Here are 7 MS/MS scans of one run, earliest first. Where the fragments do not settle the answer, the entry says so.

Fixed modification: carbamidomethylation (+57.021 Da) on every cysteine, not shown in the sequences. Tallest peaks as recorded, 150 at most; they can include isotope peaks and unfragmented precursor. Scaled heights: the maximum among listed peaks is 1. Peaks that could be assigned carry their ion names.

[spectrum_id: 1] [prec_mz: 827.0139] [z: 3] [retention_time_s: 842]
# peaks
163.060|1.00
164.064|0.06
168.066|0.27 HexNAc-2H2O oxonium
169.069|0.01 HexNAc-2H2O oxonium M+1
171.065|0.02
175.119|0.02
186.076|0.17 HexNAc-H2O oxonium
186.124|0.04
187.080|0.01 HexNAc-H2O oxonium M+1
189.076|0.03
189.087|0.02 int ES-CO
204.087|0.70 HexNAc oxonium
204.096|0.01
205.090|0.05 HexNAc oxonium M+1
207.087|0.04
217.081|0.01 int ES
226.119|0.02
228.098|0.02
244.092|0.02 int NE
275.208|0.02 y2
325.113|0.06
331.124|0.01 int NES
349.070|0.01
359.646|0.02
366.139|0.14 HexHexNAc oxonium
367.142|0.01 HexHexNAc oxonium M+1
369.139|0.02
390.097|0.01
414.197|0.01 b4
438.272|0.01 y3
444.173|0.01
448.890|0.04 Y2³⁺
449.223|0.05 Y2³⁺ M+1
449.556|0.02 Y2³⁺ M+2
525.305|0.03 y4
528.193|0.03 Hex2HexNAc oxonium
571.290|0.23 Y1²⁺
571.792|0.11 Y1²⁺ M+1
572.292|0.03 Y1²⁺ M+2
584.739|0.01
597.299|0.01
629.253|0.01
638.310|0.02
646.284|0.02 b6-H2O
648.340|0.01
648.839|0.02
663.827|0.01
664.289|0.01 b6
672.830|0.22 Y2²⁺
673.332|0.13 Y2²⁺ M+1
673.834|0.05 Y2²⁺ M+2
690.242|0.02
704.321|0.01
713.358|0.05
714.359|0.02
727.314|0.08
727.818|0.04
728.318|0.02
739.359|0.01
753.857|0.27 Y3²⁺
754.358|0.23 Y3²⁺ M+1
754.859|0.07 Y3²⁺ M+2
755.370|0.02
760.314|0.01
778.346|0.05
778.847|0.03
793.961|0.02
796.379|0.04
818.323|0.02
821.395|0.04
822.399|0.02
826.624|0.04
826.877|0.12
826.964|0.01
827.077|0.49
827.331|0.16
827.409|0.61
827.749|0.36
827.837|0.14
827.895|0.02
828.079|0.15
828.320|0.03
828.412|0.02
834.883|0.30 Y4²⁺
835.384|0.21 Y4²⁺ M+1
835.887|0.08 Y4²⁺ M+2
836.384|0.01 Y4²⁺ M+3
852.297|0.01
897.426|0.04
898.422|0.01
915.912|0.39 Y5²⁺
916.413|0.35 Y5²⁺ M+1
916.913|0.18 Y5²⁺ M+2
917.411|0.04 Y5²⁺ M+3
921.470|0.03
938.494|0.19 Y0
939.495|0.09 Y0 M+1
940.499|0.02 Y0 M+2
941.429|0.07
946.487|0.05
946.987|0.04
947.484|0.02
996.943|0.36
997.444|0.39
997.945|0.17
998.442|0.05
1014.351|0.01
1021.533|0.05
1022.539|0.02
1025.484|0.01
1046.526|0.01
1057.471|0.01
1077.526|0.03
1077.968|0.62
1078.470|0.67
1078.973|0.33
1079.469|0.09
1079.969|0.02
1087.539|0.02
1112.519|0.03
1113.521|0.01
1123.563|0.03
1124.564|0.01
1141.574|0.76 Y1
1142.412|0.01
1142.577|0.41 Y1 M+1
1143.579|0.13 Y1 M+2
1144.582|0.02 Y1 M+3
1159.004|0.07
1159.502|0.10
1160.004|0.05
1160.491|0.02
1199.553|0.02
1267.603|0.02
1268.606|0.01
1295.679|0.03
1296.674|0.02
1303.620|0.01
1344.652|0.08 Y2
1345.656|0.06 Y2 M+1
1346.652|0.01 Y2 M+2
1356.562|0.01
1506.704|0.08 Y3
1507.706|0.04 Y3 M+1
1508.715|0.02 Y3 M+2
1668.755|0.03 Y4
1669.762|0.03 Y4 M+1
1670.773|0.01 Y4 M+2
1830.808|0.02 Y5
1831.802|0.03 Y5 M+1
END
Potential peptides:
- GIN[Glycan:HexNAc2Hex7]ESYKK (90%)
PTMs: an N-glycan of composition HexNAc2Hex7 on N3 | Monoisotopic mass: 2478.0154 Da | Error: +1.8 ppm | Share of listed intensity explained: 46%

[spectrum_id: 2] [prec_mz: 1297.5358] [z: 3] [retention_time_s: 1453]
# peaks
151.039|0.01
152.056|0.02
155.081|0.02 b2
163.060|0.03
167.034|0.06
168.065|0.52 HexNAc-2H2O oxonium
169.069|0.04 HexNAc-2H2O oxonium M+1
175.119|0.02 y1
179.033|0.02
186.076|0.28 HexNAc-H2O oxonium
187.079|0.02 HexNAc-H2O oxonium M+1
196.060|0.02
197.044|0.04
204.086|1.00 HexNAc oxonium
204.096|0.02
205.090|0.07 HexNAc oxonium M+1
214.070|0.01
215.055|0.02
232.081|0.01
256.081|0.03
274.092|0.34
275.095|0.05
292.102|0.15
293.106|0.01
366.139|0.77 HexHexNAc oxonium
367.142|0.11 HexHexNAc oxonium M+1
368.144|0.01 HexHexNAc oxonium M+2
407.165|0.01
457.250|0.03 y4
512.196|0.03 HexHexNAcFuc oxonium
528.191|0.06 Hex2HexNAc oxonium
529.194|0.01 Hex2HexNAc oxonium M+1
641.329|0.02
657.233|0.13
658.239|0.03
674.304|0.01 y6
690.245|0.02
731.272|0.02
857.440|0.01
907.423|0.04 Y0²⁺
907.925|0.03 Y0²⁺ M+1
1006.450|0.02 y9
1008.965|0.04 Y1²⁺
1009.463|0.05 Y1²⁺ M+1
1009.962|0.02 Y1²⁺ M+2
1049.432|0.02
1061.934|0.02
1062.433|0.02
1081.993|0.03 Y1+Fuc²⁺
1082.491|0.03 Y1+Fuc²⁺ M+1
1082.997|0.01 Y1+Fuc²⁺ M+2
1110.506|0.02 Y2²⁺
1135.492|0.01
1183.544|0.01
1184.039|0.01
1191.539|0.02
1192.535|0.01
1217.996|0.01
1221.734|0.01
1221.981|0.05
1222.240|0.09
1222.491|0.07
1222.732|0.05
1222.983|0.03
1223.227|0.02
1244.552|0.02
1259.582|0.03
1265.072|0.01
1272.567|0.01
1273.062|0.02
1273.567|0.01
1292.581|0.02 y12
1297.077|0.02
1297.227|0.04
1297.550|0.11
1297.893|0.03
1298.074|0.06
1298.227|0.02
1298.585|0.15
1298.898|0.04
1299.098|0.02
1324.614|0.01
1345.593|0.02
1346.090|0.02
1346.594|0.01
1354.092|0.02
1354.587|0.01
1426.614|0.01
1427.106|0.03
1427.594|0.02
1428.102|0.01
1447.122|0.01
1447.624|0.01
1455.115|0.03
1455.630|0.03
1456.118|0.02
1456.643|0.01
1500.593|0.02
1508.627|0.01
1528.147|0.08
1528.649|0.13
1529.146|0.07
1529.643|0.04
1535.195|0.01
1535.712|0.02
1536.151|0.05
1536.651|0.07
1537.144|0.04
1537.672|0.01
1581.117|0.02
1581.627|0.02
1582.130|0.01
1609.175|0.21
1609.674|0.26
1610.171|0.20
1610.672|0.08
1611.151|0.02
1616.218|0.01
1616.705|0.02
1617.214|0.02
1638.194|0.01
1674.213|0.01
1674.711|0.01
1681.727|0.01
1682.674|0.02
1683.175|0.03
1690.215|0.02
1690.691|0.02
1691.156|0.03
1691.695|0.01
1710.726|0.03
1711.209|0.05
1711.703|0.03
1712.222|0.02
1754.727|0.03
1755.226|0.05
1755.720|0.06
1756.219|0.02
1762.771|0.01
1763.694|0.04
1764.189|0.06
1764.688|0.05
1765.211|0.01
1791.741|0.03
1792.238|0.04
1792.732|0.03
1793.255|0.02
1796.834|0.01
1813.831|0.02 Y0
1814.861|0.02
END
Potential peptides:
- GPPGVNGTQGFQGCPGQR plus an N-glycan near 2077 Da; its composition is open (90%)

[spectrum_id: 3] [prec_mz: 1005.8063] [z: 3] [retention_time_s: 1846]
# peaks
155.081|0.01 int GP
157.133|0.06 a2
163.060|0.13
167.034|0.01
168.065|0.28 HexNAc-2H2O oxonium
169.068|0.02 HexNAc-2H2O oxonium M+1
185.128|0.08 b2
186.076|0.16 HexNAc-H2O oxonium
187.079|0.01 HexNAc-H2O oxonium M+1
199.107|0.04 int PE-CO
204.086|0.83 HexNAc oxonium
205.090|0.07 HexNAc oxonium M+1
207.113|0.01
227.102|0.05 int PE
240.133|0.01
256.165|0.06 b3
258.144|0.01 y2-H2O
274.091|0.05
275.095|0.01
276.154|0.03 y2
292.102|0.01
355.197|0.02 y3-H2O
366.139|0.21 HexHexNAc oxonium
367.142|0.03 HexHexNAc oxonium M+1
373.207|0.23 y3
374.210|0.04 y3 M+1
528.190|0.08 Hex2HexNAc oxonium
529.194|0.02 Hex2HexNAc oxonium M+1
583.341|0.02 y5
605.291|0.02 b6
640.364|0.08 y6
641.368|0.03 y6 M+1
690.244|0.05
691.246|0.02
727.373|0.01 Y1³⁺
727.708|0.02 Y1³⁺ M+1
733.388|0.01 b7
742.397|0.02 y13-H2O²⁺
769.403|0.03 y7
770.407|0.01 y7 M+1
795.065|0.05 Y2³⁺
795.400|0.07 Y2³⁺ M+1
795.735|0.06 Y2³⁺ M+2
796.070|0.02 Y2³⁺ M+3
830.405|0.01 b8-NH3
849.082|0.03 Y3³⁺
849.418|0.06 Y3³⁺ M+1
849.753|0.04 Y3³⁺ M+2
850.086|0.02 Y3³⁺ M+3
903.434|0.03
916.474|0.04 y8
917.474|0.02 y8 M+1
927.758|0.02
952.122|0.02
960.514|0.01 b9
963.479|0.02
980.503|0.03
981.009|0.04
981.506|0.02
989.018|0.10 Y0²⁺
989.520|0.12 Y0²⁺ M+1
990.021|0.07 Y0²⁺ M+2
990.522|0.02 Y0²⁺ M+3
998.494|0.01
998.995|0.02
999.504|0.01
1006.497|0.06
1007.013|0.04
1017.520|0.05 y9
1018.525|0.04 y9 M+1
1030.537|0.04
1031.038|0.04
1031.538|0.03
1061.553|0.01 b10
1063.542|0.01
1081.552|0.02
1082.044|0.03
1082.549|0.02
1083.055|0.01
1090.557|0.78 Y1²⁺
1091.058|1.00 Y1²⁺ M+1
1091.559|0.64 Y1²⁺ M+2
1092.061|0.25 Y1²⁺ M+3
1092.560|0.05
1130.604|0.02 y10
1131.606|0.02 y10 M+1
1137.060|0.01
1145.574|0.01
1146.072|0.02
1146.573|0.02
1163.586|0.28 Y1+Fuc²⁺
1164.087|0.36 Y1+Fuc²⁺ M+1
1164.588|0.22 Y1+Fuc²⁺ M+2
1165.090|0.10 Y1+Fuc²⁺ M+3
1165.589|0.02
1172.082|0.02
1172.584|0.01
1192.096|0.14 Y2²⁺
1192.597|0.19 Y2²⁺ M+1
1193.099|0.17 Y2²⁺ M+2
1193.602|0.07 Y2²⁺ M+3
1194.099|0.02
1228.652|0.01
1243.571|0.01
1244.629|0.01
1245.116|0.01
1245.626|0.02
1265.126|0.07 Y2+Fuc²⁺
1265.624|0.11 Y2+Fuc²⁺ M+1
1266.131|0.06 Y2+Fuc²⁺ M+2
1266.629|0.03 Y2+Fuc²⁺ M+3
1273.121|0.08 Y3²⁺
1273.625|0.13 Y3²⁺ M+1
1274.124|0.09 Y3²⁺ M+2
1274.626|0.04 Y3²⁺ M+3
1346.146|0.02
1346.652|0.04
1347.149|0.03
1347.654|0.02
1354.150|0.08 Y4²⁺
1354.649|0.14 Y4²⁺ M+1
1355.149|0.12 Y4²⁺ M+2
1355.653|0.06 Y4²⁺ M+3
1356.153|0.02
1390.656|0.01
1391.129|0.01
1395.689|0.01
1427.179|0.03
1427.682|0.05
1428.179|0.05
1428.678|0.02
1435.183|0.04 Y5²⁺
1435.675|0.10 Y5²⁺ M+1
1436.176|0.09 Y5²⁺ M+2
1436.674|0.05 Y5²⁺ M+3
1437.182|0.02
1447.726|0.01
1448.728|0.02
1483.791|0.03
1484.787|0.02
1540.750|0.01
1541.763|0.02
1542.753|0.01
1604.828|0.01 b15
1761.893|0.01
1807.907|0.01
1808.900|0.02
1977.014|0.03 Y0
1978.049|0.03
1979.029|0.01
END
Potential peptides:
- ALAYGEKNLTFEGPLPEK, glycosylated (about 1038 Da of glycan, composition uncertain) (90%)

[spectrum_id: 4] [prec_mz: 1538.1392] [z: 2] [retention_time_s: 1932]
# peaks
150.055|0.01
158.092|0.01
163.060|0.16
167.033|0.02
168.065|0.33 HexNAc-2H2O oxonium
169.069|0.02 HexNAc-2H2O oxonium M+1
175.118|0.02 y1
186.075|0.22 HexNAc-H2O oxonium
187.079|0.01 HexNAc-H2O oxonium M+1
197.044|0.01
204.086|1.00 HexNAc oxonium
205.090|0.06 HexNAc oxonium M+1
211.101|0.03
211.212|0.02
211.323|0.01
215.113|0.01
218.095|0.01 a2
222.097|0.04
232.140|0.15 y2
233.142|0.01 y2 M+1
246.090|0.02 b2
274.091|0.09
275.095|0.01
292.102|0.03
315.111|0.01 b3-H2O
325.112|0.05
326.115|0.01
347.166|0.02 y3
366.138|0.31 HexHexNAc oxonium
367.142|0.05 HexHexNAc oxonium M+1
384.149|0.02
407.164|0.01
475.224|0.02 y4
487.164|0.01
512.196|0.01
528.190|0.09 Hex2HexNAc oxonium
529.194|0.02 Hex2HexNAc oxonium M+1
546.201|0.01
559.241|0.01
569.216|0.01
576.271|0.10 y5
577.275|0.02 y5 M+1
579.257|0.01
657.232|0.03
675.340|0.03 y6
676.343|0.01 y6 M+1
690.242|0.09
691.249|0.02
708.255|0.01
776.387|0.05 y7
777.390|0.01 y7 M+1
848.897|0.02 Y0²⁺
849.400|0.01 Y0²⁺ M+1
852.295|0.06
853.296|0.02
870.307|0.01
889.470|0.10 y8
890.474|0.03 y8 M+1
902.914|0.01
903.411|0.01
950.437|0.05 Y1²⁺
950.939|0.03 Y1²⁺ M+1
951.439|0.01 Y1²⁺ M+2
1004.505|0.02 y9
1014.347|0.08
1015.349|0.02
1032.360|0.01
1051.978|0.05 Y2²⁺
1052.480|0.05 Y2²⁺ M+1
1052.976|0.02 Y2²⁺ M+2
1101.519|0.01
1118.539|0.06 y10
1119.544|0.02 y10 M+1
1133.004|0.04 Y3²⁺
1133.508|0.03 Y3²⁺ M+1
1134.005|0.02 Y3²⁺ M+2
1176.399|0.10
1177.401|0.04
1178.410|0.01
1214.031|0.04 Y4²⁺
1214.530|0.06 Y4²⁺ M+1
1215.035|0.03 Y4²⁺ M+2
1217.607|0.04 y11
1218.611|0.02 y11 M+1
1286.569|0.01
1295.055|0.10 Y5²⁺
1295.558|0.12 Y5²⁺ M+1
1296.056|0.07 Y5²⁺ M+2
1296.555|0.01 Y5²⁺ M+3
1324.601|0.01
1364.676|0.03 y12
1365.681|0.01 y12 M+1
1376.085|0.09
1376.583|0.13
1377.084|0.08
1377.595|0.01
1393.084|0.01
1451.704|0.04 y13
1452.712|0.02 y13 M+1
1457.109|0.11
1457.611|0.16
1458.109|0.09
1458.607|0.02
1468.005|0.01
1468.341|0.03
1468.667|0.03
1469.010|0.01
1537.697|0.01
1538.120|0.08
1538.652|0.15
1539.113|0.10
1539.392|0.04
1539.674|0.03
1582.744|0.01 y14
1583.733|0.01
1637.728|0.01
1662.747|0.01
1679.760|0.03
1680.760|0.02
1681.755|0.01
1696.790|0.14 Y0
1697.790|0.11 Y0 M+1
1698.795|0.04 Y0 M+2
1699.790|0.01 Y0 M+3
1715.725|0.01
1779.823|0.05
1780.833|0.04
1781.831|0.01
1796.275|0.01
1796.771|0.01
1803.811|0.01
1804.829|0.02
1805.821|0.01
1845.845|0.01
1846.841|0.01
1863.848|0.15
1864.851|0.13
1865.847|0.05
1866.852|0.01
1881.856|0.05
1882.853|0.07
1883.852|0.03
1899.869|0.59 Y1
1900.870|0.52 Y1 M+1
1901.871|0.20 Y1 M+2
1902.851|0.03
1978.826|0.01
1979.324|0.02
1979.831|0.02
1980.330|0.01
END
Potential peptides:
- NMSFVNDLTVTQDGR, glycosylated (about 1378 Da of glycan, composition uncertain) (90%)

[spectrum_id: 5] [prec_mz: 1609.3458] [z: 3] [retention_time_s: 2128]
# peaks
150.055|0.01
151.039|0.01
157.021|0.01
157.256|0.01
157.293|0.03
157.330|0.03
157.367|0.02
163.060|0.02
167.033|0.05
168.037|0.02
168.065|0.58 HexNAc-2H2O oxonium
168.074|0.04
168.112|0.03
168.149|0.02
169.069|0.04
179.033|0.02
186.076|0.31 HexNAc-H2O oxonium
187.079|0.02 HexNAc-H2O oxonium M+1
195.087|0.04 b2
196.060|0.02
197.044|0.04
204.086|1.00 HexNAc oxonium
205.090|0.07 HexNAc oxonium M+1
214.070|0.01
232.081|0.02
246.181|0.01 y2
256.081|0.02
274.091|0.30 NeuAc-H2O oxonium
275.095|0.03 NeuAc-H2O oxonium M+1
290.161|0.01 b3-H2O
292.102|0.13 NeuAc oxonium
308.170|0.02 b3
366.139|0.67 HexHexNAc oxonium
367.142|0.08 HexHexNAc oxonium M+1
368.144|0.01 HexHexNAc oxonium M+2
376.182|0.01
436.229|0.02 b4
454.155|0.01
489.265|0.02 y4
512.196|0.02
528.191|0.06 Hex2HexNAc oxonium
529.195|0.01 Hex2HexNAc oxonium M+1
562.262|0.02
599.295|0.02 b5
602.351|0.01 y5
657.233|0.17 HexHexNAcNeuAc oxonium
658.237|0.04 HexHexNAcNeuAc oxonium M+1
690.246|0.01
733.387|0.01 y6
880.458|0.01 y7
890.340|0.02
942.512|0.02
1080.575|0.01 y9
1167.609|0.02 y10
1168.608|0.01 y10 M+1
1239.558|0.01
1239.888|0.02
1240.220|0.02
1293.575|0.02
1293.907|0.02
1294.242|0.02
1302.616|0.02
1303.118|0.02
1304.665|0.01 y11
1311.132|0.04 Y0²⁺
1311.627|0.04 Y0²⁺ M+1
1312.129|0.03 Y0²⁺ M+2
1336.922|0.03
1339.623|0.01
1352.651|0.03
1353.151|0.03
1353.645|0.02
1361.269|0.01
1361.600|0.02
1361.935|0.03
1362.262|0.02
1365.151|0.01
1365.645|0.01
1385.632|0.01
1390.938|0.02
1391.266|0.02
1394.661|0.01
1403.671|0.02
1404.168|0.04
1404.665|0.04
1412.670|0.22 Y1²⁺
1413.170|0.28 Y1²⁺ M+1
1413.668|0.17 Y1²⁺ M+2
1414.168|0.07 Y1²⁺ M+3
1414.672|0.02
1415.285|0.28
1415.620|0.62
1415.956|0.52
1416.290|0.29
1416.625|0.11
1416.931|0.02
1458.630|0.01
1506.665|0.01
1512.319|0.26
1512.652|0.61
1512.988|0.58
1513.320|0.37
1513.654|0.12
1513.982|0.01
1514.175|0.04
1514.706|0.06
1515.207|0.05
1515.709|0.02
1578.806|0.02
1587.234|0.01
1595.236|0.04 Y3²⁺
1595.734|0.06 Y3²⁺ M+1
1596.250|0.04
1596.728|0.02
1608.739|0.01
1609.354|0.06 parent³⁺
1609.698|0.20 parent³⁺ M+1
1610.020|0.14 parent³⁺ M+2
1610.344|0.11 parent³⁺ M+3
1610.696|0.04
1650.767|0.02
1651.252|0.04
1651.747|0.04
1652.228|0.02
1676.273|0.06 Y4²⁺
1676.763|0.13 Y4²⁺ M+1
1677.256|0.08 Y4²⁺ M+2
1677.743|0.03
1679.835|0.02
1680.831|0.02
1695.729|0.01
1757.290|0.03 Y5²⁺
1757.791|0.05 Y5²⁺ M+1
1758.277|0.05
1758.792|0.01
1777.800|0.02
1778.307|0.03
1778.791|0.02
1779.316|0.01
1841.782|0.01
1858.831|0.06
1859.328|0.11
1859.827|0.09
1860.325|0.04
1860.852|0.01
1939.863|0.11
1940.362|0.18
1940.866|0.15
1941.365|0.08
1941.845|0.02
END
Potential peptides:
- HGIQYFNNNTQHSSLFMLNEVK carrying about 2205 Da of N-glycan of unsettled composition (90%)

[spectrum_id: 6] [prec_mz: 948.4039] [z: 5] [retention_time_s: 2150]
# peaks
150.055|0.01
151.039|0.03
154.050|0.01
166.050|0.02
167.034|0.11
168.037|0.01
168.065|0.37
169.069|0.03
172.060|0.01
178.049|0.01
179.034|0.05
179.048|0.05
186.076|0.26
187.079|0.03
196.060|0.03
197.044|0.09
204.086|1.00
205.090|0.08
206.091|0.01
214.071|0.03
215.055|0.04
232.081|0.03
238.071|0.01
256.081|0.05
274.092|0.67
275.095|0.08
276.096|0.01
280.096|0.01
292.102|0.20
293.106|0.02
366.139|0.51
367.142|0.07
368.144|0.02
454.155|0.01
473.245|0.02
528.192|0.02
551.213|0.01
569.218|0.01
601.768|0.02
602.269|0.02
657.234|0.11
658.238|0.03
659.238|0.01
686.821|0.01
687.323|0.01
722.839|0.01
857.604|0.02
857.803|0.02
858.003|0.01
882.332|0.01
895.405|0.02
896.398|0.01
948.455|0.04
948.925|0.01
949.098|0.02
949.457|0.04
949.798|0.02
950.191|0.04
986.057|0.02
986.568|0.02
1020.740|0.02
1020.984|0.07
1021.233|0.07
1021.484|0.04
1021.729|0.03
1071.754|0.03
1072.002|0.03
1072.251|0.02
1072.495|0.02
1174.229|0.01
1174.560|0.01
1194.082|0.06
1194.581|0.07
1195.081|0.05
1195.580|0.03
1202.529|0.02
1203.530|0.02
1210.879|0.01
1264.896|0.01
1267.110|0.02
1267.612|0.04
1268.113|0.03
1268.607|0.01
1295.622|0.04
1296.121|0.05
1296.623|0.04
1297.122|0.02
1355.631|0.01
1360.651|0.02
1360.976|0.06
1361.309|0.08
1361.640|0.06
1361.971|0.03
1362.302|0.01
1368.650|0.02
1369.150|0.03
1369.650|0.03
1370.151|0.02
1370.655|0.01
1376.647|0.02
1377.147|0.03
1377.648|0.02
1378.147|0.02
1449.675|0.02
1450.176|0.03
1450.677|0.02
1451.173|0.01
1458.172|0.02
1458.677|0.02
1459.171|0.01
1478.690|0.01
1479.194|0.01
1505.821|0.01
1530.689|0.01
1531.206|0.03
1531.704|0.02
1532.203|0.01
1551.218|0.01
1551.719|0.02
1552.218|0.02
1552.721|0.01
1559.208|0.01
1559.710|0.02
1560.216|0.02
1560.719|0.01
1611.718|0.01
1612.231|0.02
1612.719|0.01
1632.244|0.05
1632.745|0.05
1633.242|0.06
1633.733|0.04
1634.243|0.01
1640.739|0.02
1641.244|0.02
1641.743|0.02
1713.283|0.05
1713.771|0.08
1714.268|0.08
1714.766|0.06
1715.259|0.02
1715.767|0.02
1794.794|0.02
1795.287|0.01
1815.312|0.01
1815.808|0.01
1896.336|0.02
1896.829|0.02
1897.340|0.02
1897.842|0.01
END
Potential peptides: unidentified

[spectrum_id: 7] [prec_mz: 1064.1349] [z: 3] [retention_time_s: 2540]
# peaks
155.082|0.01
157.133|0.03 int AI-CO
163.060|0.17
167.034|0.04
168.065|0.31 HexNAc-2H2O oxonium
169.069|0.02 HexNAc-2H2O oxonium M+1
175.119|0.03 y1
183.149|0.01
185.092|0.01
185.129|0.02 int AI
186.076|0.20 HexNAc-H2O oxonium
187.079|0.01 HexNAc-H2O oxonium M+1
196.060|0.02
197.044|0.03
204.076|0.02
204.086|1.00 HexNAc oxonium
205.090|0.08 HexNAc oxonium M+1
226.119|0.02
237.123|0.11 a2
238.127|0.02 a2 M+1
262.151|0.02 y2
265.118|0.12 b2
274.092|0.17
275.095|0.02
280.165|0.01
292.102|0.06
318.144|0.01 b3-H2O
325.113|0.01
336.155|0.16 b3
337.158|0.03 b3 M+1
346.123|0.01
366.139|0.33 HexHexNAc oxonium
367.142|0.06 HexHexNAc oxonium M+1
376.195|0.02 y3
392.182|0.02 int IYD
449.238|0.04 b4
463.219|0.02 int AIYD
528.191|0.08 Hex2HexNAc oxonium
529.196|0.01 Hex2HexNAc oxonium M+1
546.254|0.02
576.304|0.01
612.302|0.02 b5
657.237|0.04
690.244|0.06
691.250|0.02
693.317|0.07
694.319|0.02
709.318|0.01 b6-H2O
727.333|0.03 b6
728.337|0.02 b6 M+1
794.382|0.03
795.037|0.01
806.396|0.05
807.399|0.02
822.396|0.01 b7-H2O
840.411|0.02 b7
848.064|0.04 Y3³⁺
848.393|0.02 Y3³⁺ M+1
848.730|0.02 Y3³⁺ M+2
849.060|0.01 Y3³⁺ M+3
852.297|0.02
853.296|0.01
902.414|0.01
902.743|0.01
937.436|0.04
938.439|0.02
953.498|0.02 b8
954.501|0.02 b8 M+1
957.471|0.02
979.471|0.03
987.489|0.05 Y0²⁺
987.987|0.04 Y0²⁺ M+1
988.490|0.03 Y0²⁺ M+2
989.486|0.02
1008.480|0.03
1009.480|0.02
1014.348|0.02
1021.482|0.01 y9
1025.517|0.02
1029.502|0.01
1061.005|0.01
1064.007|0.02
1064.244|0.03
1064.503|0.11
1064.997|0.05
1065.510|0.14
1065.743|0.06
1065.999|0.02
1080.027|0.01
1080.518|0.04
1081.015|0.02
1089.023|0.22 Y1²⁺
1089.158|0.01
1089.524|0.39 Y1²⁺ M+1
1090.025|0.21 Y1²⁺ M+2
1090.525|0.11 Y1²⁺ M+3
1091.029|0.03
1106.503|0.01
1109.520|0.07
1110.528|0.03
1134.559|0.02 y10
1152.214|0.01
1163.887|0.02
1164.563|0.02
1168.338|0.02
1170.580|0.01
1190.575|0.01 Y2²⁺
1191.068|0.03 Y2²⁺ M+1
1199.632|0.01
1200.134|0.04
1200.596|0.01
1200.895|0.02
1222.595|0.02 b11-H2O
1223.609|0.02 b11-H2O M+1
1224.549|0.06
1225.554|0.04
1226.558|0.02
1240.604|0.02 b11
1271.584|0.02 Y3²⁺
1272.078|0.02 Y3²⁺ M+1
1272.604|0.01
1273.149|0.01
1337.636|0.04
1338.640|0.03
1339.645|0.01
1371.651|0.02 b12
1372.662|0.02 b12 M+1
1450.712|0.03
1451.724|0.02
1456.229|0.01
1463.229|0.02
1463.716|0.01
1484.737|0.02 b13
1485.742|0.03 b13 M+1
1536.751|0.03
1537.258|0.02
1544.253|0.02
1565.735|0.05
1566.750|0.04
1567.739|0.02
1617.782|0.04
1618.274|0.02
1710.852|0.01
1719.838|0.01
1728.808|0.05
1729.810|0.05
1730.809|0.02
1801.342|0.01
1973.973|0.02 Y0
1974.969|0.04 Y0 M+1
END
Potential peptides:
- TYAIYDLLDTAMINNSR plus an N-glycan near 1216 Da; its composition is open (90%)

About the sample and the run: The digestion used trypsin. The fragments were produced by HCD.